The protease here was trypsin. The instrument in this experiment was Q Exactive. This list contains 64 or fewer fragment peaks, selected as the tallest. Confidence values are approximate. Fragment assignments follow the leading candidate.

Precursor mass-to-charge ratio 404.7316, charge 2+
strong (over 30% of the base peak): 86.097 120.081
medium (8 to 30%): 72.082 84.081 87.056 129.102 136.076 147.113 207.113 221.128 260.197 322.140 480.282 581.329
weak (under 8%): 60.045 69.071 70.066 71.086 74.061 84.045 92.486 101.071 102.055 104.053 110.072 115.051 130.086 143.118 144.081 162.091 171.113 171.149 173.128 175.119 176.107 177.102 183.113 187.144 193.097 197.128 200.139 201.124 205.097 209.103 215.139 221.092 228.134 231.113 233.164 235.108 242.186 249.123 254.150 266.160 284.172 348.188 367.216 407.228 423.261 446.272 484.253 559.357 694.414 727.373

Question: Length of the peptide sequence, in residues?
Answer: Residue count: 8.

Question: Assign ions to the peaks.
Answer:
imm. T: 74.061
imm. K-NH3: 84.081
imm. L/I: 86.097
a2: 87.056
b2: 115.051
y1-H2O: 129.102
y1-NH3: 130.086
imm. Y: 136.076
internal-GL-CO: 143.118
y1: 147.113
internal-GL: 171.113
internal-LT-CO: 187.144
internal-GY-CO: 193.097
internal-LT-H2O: 197.128
a3: 200.139
internal-LT: 215.139
internal-GY: 221.092
b3: 228.134
y2-H2O: 242.186
y2: 260.197
internal-TGY: 322.140
y7-H2O++: 367.216
y3: 423.261
y4: 480.282
y5: 581.329
y6: 694.414

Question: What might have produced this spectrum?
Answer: GGLTGYIK
ID confidence: 99%
Could also be: -